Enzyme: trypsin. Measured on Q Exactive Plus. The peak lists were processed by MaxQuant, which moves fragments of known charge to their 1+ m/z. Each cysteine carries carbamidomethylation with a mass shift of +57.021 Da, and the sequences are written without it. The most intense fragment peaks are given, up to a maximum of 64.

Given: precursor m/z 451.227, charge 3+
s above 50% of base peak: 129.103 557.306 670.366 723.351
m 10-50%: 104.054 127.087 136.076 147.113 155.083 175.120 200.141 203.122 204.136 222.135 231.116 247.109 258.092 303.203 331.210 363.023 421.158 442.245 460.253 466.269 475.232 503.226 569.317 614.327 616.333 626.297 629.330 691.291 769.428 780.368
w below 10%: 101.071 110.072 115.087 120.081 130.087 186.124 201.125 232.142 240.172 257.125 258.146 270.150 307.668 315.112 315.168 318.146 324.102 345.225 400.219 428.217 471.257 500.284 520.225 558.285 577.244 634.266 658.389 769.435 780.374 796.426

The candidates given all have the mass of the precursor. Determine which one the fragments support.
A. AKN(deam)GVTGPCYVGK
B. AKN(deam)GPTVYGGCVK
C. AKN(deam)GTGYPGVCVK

Answer: A, AKN(deam)GVTGPCYVGK.

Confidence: good
Peak identities:
| m/z | ion |
|---|---|
| 147.113 | y1 |
| 204.136 | y2 |
| 303.203 | y3 |
| 466.269 | y4 |
| 626.297 | y5 |
| 723.351 | y6 |
| 780.368 | y7 |
| 200.141 | b2 |
| 315.168 | b3 |
| 471.257 | b5 |
| 629.330 | b7 |
| 129.103 | y1-H2O |
| 130.087 | y1-NH3 |
| 186.124 | y2-H2O |
| 258.146 | int(GVT) |
| 315.112 | int(GPC) |
| 400.219 | int(KN(deam)GV) |
| 421.158 | int(PCY) |
| 520.225 | int(PCYV) |
| 577.244 | int(PCYVG) |
| 136.076 | Imm-Y |